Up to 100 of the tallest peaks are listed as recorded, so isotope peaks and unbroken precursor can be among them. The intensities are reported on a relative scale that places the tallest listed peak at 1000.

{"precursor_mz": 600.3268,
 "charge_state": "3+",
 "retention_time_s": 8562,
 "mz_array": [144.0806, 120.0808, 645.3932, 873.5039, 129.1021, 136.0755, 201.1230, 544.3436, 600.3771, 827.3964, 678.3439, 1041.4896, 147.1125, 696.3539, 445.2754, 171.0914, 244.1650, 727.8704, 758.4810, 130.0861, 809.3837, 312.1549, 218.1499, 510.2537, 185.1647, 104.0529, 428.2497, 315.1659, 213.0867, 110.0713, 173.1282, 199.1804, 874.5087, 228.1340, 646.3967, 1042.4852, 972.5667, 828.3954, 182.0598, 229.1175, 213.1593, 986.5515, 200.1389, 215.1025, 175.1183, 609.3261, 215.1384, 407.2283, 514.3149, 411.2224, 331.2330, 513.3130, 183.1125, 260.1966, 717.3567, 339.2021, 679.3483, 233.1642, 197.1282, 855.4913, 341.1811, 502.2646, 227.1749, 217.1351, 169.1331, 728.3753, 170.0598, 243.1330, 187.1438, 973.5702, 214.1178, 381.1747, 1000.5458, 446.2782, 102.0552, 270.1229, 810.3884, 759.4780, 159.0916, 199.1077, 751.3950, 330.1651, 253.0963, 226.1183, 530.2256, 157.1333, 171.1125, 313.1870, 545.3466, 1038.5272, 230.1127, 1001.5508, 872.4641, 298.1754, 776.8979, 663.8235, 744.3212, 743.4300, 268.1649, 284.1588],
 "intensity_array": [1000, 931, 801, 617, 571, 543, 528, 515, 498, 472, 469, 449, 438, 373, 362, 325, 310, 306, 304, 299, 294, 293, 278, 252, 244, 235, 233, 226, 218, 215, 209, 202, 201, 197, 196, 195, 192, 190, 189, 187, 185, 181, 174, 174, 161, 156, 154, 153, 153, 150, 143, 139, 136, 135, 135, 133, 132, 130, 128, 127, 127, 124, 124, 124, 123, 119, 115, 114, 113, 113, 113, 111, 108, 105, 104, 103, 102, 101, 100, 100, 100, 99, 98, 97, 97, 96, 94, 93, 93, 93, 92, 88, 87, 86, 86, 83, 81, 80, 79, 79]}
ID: none found

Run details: Recorded for this sample: organism: microbial mat metagenome (Epsilon- and Gammaproteobacteria); material: filamentous microbial biofilm; setting: shallow-water marine gas vent, about 3 m depth; extract: total protein, Laemmli buffer and urea, in-gel trypsin digest; method: label-free nanoLC-MS/MS, C18, Q Exactive HF, data-dependent acquisition. The enzyme used for digestion was trypsin.